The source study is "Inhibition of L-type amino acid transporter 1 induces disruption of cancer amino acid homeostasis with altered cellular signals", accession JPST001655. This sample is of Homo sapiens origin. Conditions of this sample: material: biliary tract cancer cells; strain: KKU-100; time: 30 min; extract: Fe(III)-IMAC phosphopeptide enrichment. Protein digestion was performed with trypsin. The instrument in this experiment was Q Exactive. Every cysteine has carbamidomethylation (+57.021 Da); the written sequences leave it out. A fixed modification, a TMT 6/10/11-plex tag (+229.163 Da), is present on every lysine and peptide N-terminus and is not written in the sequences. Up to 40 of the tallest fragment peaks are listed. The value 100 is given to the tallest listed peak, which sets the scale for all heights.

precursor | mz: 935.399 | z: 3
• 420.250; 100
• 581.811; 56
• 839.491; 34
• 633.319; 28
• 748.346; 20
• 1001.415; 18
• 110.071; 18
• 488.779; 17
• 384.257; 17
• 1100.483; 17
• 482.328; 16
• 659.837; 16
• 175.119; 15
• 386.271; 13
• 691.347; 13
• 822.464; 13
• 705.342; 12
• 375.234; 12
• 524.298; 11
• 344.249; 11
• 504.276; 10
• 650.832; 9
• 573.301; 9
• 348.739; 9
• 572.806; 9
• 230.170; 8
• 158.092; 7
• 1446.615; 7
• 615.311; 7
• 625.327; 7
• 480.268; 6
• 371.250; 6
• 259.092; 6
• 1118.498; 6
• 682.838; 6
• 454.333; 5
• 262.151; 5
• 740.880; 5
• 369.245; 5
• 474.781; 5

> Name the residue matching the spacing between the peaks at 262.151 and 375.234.
The distance between the peaks is 113.083, which fits the residue mass of leucine or isoleucine (L/I), 113.084.

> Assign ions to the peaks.
175.119 [y1]; 262.151 [y2]; 375.234 [y3]; 504.276 [y4]; 633.319 [y5]; 748.346 [y6]; 386.271 [b1]; 839.491 [b5]; 420.250 [b5++]; 488.779 [b6++]; 524.298 [b7++]; 581.811 [b8++]; 625.327 [b9++]; 705.342 [b10++]; 158.092 [y1-NH3]; 615.311 [y5-H2O]; 482.328 [b2-NH3]; 822.464 [b5-NH3]; 480.268 [b6-NH3++]; 572.806 [b8-H2O++]; 573.301 [b8-NH3++]; 259.092 [EE internal]; 110.071 [Imm-H]; 230.170 [whole tag]

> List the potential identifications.
RLPQDHADSCVVS[Phospho]S[Phospho]DDEELSR
Match probability: 0.95
Could also be: none

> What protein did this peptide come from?
E3 ubiquitin-protein ligase RNF4 (RNF4, P78317), residues 82 to 102.

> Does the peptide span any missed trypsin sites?
1 (after R1).

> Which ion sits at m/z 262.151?
m/z 262.151 is labelled y2, which refers to the last 2 residues (SR), charge 1+.